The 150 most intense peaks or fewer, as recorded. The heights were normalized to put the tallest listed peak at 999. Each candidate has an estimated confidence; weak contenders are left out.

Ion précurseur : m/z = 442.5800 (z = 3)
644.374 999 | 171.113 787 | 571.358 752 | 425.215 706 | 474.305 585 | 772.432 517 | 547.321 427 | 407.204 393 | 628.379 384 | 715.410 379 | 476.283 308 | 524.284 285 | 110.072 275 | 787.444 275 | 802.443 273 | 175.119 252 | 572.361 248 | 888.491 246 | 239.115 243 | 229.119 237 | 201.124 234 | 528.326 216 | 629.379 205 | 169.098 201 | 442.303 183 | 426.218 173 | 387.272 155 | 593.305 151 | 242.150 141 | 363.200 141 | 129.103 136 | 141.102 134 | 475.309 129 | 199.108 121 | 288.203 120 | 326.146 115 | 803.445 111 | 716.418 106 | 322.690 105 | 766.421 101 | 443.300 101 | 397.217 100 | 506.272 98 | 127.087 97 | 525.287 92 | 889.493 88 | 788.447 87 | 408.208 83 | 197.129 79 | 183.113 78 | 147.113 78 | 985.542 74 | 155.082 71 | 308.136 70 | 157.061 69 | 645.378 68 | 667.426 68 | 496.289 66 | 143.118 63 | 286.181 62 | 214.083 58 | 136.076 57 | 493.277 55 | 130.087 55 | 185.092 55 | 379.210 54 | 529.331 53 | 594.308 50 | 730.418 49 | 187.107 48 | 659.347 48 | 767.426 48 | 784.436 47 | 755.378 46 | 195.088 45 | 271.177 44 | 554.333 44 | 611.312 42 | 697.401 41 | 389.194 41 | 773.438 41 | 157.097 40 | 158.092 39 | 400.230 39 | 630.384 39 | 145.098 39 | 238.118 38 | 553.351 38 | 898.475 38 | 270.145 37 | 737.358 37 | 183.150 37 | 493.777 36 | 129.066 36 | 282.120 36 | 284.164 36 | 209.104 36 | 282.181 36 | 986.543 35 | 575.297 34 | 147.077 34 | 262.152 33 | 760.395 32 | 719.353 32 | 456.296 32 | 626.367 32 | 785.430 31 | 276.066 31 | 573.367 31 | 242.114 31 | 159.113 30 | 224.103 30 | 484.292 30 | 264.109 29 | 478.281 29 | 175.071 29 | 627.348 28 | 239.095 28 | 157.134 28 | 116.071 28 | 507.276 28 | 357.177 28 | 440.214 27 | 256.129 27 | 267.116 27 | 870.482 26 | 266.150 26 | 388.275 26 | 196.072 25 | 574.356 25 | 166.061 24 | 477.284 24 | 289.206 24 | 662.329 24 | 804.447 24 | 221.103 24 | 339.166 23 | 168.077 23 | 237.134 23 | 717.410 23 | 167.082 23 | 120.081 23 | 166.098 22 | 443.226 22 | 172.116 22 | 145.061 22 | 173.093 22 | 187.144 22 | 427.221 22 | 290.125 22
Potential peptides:
* HTSVVSSGPSVLR (very strong)
Formula: C56H96N18O19
Monoisotopic mass: 1324.7099 Da
Share of listed intensity explained: 50%
Backbone bonds with an ion: 11 of 12
Neutral mass: 1324.718 Da
What each peak is:
* 110.072 = Imm-H
* 127.087 = GP-CO internal
* 145.061 = SG internal
* 147.077 = SS-CO internal
* 155.082 = GP internal
* 157.061 = SS-H2O internal
* 157.097 = PS-CO internal
* 158.092 = y1-NH3
* 159.113 = SV-CO internal
* 167.082 = PS-H2O internal
* 169.098 = SV-H2O internal
* 175.071 = SS internal
* 175.119 = y1
* 185.092 = PS internal
* 187.107 = SV internal
* 221.103 = b2-H2O
* 224.103 = SGP-H2O internal
* 239.115 = b2
* 242.114 = SGP internal
* 266.150 = PSV-H2O internal
* 271.177 = y2-NH3
* 284.164 = PSV internal
* 286.181 = y5++
* 288.203 = y2
* 289.206 = y2 isotope
* 308.136 = b3-H2O
* 326.146 = b3
* 387.272 = y3
* 388.275 = y3 isotope
* 397.217 = a4
* 407.204 = b4-H2O
* 408.208 = b4-H2O isotope
* 425.215 = b4
* 426.218 = b4 isotope
* 427.221 = b4 2nd isotope
* 456.296 = y4-H2O
* 474.305 = y4
* 475.309 = y4 isotope
* 496.289 = a5
* 506.272 = b5-H2O
* 507.276 = b5-H2O isotope
* 524.284 = b5
* 525.287 = b5 isotope
* 553.351 = y5-H2O
* 554.333 = y5-NH3
* 571.358 = y5
* 572.361 = y5 isotope
* 573.367 = y5 2nd isotope
* 593.305 = b6-H2O
* 594.308 = b6-H2O isotope
* 611.312 = b6
* 628.379 = y6
* 629.379 = y6 isotope
* 630.384 = y6 2nd isotope
* 697.401 = y7-H2O
* 715.410 = y7
* 716.418 = y7 isotope
* 737.358 = b8-H2O
* 784.436 = y8-H2O
* 802.443 = y8
* 803.445 = y8 isotope
* 804.447 = y8 2nd isotope

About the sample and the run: The sample was obtained from Homo sapiens. Experimental condition: strain: HEK293T; material: cells; method: Q Exactive, data-dependent MS/MS. Digestion was done with trypsin. Fragmentation type: HCD.